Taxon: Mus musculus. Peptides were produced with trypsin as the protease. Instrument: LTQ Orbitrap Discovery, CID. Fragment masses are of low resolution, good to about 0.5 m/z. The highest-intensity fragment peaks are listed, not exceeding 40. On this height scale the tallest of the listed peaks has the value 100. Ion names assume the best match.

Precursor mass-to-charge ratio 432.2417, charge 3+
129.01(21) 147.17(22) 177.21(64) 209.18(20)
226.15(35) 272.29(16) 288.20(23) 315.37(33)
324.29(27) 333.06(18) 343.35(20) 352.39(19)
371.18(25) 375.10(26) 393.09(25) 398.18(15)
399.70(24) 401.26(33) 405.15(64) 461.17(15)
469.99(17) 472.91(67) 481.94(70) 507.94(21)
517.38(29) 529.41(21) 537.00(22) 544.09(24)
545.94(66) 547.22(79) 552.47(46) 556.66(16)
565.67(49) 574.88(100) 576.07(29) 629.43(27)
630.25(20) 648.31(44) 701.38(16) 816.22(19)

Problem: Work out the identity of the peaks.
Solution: 147.17 (y1 +K) | 547.22 (y5) | 648.31 (y6 +T) | 545.94 (y10++) | 324.29 (b5++) | 375.10 (b6++ +T) | 517.38 (b9++ +LTA) | 574.88 (b10++ +D) | 129.01 (y1-H2O) | 177.21 (a1) | 333.06 (y3 or b2) | 472.91 (b8-H2O++ or y9-H2O++) | 481.94 (y9++ or b8++)

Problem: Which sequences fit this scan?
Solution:
1) [+57.0215]-FKDKATLTADK, 85%